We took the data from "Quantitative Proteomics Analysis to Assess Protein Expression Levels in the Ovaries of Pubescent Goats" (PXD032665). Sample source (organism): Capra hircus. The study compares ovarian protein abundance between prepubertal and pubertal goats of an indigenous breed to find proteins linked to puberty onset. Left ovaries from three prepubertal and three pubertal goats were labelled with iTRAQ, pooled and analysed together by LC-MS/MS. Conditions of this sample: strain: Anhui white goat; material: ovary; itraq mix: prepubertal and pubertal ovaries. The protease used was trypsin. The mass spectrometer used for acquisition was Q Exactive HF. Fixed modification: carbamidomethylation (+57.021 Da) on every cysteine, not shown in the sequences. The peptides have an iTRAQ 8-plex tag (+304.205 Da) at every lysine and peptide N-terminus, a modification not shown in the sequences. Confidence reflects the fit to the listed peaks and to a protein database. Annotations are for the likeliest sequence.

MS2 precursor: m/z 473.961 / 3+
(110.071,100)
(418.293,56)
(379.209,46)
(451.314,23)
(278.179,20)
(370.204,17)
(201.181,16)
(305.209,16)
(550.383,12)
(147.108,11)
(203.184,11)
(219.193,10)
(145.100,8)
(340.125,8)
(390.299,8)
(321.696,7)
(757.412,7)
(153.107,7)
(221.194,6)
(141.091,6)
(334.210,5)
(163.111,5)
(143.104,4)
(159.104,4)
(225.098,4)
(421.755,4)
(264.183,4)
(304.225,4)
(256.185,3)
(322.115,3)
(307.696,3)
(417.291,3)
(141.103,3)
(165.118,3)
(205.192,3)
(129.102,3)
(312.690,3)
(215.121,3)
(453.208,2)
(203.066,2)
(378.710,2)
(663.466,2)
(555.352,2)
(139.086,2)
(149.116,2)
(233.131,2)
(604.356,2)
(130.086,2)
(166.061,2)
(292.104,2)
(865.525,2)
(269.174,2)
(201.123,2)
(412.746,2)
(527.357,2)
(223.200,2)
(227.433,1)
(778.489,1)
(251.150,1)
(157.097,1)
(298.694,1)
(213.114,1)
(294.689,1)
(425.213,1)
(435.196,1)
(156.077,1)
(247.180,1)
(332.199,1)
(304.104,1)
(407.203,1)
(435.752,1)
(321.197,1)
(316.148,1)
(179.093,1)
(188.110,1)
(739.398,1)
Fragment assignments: 451.314 -> y1 | 550.383 -> y2 | 663.466 -> y3 | 778.489 -> y4 | 865.525 -> y5 | 418.293 -> b1 | 555.352 -> b2 | 278.179 -> b2^2 | 321.696 -> b3^2 | 757.412 -> b4 | 379.209 -> b4^2 | 435.752 -> b5^2 | 269.174 -> b2-H2O^2 | 312.690 -> b3-H2O^2 | 739.398 -> b4-H2O | 370.204 -> b4-H2O^2 | 390.299 -> a1 | 527.357 -> a2 | 203.066 -> int. SD | 225.098 -> int. HS | 316.148 -> int. SDI | 322.115 -> int. HSD-H2O | 340.125 -> int. HSD | 453.208 -> int. HSDI | 110.071 -> immonium H | 305.209 -> intact tag
Assignment: IHSDIVK, 99%
Elemental formula: C50[13C]14H110N16[15N]2O17; Theoretical neutral mass: 1418.8707 Da; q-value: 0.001; Observed mass: 1418.861 Da; Residues whose order the peaks leave open: none